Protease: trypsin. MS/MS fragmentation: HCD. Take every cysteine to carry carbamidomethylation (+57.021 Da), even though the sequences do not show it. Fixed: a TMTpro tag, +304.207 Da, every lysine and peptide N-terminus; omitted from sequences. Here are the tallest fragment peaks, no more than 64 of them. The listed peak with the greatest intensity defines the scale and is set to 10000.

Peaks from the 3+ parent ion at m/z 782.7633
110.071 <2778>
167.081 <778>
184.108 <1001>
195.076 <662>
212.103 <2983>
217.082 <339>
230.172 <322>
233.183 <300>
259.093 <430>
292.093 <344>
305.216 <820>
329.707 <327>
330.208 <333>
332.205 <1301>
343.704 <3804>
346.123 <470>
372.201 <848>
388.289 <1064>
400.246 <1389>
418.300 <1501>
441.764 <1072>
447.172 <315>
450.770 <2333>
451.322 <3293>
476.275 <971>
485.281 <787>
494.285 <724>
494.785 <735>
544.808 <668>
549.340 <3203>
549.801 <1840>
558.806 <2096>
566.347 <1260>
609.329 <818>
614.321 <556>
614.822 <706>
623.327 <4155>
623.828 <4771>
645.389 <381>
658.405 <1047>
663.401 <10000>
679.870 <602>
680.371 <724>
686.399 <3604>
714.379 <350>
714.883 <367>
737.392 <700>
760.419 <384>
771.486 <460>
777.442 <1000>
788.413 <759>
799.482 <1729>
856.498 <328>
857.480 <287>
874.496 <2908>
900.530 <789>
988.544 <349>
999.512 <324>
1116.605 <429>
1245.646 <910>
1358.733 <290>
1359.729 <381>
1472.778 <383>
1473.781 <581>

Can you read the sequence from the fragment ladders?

Precursor m/z = 782.7633, charge = 3+, neutral mass = 2345.268 Da.

From the C-terminus, the y series, with water plus one proton (19.018) as its origin:
y1 451.322: +432.304 = K(+304.21)
y2 566.347: +115.025 = D
y3 663.401: +97.054 = P
y4 777.442: +114.041 = N
y5 874.496: +97.054 = P
y6 988.544: +114.048 = N
MH+ - last y ion: 1357.73 = an open gap

b series, reading in from the N-terminus, initial value a proton (1.007):
b1 418.300: +417.293 = L/I with the terminal +304.21
b2 549.340: +131.040 = M
b3 686.399: +137.059 = H
b4 799.482: +113.083 = L/I
b5 900.530: +101.048 = T
b7 1116.605: +216.075 = a gap that may be D + T, or E + S (this step gives no order)
b8 1245.646: +129.041 = E
b9 1358.733: +113.087 = L/I
b10 1472.778: +114.045 = N

Together the steps give LMHLT[gap 216.075]ELNPNPDK, with each open stretch written as its mass. Mass does not tell L from I, so L stands for either.

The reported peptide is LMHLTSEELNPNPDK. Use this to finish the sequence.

SE accounts for the 216.075 gap (calc. 216.075).
The whole peptide comes to 2345.255 Da, against 2345.268 measured.

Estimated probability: 99%
Annotation:
ion	m/z
y3	663.401
b8(2+) isotope	623.828
b8(2+)	623.327
b3(2+)	343.704
b3	686.399
y1	451.322
b2	549.340
int NP	212.103
y5	874.496
H immonium	110.071
b5(2+)	450.770
b7(2+)	558.806
b7-18(2+)	549.801
b4	799.482
b1	418.300
b4(2+)	400.246
y3(2+)	332.205
y2	566.347
b5-18(2+)	441.764
a3	658.405
int NP-28	184.108
y4	777.442
b8	1245.646
cleaved tag	305.216
b5	900.530
b6-18(2+)	485.281
b6(2+) isotope	494.785
b6(2+)	494.285
b9(2+) isotope	680.371
b8-18(2+) isotope	614.822
b9(2+)	679.870
b10 isotope	1473.781
b8-18(2+)	614.321
int SEE	346.123
a4	771.486
int EE	259.093
b7	1116.605
y4-17	760.419
b10	1472.778
y3-18	645.389
b9 isotope	1359.729
y6	988.544
int SE	217.082
int TSEE	447.172
b9	1358.733